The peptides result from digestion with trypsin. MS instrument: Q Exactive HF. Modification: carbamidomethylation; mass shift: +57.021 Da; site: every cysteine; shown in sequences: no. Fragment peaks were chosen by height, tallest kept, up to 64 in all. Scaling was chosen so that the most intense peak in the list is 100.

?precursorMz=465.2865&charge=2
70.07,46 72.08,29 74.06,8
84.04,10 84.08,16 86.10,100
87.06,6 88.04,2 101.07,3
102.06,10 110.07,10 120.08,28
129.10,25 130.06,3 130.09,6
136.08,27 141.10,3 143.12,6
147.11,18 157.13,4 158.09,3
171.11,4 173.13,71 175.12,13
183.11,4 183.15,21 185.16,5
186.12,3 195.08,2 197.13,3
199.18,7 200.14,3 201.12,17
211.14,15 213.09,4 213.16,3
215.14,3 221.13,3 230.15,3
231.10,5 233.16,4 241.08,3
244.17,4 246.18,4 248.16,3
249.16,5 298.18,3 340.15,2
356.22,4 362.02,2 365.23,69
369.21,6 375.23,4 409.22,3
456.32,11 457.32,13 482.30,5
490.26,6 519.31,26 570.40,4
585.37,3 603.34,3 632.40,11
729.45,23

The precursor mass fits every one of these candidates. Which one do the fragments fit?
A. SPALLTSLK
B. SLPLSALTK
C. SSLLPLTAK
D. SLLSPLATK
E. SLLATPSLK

Option B: SLPLSALTK. Count the b and y ions that match: 3 for A, 8 for B, 1 for C, 5 for D and 4 for E.

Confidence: very high
Assigned peaks: 70.07 Imm-P | 74.06 Imm-T | 84.08 Imm-K-NH3 | 86.10 Imm-L/I | 129.10 y1-H2O | 130.09 y1-NH3 | 147.11 y1 | 173.13 a2 | 183.11 b2-H2O | 183.15 internal-LP-CO | 197.13 internal-LT-H2O | 201.12 b2 | 211.14 internal-LP | 215.14 internal-LT | 230.15 y2-H2O | 248.16 y2 | 298.18 b3 | 356.22 y7-H2O^2 | 365.23 y7^2 | 369.21 internal-PLSA | 482.30 internal-PLSAL | 519.31 y5 | 632.40 y6 | 729.45 y7